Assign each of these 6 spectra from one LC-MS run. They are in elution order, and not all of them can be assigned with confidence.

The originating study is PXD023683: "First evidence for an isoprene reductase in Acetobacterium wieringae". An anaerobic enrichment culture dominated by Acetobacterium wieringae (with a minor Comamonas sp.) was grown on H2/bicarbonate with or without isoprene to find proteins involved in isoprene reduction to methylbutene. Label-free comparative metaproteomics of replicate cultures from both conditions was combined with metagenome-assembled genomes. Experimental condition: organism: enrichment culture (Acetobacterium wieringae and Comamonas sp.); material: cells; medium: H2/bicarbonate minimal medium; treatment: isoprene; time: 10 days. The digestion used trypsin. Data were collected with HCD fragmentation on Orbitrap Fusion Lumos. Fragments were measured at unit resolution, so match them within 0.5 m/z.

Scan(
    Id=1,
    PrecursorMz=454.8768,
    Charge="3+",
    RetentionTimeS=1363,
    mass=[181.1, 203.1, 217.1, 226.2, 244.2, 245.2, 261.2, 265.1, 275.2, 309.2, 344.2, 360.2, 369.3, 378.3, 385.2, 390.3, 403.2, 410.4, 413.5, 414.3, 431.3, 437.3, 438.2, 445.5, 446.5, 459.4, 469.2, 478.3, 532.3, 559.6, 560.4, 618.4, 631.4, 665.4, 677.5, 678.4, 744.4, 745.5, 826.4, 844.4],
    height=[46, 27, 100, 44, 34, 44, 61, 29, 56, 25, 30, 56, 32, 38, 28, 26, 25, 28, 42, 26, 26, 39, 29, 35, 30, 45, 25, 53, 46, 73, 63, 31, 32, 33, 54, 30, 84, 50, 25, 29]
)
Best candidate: DEYEAHIN(+0.98)DKK (confidence 0.95)
Peak annotations: 217.1 -> a2, 559.6 -> y9++, 275.2 -> y2, 478.3 -> y8++, 245.2 -> b2, 378.3 -> y6++, 618.4 -> y5, 390.3 -> y3, 469.2 -> y8-H2O++, 826.4 -> y7

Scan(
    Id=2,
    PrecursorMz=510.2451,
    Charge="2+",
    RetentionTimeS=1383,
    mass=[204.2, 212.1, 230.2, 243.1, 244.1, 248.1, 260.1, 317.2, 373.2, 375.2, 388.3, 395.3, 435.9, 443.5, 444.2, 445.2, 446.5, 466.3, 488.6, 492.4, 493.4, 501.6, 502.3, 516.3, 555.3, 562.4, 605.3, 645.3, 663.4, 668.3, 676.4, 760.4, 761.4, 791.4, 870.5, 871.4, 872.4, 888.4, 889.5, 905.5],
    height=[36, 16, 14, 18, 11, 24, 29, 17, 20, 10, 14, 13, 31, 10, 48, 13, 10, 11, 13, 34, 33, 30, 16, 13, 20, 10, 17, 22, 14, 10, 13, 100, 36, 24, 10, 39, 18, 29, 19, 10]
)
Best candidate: MQN(+0.98)EQAIGK (confidence 0.99)
Peak annotations: 760.4 -> y7, 871.4 -> y8-NH3, 761.4 -> y7 iso1, 204.2 -> y2, 435.9 -> y8-H2O++, 888.4 -> y8, 260.1 -> b2, 645.3 -> y6, 889.5 -> y8 iso1, 872.4 -> y8-NH3 iso1, 243.1 -> b2-NH3, 317.2 -> y3, 388.3 -> y4, 516.3 -> y5, 375.2 -> b3

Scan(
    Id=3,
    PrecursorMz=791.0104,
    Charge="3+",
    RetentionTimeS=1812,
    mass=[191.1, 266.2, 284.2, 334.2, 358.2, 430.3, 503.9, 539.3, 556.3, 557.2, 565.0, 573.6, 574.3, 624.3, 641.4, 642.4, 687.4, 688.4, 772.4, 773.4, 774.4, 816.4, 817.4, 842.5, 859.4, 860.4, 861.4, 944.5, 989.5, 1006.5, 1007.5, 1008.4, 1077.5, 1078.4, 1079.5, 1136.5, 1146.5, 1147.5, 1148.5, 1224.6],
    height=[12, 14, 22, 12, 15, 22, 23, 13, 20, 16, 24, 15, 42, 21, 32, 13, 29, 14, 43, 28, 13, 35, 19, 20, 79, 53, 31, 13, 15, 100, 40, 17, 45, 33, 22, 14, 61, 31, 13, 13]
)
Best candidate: SN(+0.98)DKEIEQSDFAFSMNNEHK (confidence 0.25) or SNDKEIEQSDFAFSMNNEHK with an M+1 precursor (confidence 0.20) or SNDKEIEQSDFAFSMNN(+0.98)EHK (confidence 0.15) or SNDKEIEQSDFAFSMN(+0.98)NEHK (confidence 0.10)
Peak annotations, taking the likeliest candidate: 1006.5 -> y8, 859.4 -> y7, 860.4 -> y7 iso1, 1077.5 -> y9, 772.4 -> y6, 574.3 -> b10++, 1007.5 -> y8 iso1, 1078.4 -> y9 iso1, 641.4 -> y5, 773.4 -> y6 iso1, 503.9 -> y8++, 284.2 -> y2, 430.3 -> y7++, 624.3 -> y5-NH3, 842.5 -> y14++, 989.5 -> y8-NH3, 266.2 -> y2-H2O, 642.4 -> y5 iso1, 1224.6 -> y10, 539.3 -> y9++

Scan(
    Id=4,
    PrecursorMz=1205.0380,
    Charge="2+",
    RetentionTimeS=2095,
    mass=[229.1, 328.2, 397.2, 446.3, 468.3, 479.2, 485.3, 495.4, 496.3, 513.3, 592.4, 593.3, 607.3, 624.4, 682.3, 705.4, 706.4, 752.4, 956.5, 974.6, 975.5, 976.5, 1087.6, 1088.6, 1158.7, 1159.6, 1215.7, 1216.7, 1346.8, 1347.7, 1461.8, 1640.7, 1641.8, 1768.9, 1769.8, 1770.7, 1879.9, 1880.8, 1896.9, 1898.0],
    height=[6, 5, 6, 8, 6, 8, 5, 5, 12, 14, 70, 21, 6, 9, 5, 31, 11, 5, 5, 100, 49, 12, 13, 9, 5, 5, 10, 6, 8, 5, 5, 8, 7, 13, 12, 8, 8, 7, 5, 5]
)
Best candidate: GQNNVQ(+0.98)GAC(+57.02)DM(+15.99)GALPGDLPGYQK with an M+2 precursor (confidence 0.85)
Peak annotations: 974.6 -> y9, 592.4 -> y5, 975.5 -> y9 iso1, 705.4 -> y6, 593.3 -> y5 iso1, 513.3 -> b5, 1087.6 -> y10, 496.3 -> b5-NH3, 706.4 -> y6 iso1, 1215.7 -> y12, 624.4 -> b6-H2O, 1088.6 -> y10 iso1, 397.2 -> b4-NH3, 1216.7 -> y12 iso1, 956.5 -> y9-H2O, 752.4 -> b8-H2O, 682.3 -> b7-NH3, 485.3 -> a5, 1158.7 -> y11, 1159.6 -> y11 iso1

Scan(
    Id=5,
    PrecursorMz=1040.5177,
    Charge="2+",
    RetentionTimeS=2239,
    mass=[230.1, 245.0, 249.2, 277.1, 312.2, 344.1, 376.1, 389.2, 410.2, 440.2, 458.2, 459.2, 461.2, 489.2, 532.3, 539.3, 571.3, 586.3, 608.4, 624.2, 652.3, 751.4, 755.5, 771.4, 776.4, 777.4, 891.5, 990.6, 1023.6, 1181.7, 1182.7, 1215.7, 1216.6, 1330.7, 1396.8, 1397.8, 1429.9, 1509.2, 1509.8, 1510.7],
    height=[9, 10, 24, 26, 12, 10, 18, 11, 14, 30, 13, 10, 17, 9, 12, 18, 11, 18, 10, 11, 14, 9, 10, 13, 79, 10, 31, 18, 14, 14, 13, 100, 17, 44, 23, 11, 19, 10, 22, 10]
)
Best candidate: EVTQIITTDYICNPDNLK (confidence 0.90)
Peak annotations: 440.2 -> b4-H2O, 1396.8 -> y12, 1509.8 -> y13, 586.3 -> y5, 458.2 -> b4, 312.2 -> b3-H2O, 571.3 -> b5, 1397.8 -> y12 iso1, 1510.7 -> y13 iso1, 755.5 -> y13++, 489.2 -> y4

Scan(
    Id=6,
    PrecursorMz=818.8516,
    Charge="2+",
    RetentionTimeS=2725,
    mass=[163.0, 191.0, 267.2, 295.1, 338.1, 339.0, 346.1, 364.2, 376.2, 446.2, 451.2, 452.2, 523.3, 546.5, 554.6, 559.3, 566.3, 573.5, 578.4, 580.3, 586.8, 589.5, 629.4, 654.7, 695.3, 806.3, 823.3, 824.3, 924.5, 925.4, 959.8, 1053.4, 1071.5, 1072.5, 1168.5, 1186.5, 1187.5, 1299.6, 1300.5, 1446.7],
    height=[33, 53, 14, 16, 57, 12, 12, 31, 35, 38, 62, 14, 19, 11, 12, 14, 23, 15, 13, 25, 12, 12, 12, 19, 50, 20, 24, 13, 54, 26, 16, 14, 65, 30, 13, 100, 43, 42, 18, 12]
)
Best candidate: (+43.01)-FFLDFTQDESC(+57.02)GK (confidence 0.85)
Peak annotations: 1186.5 -> y10, 1071.5 -> y9, 451.2 -> y4 or b3, 338.1 -> b2, 924.5 -> y8, 191.0 -> b1, 695.3 -> y6, 1187.5 -> y10 iso1, 1299.6 -> y11, 163.0 -> a1, 364.2 -> y3, 1072.5 -> y9 iso1, 580.3 -> y5, 823.3 -> y7, 566.3 -> b4, 806.3 -> y7-NH3, 1300.5 -> y11 iso1, 1053.4 -> y9-H2O, 1168.5 -> b9-H2O or y10-H2O, 824.3 -> y7 iso1, 1446.7 -> y12, 346.1 -> y3-H2O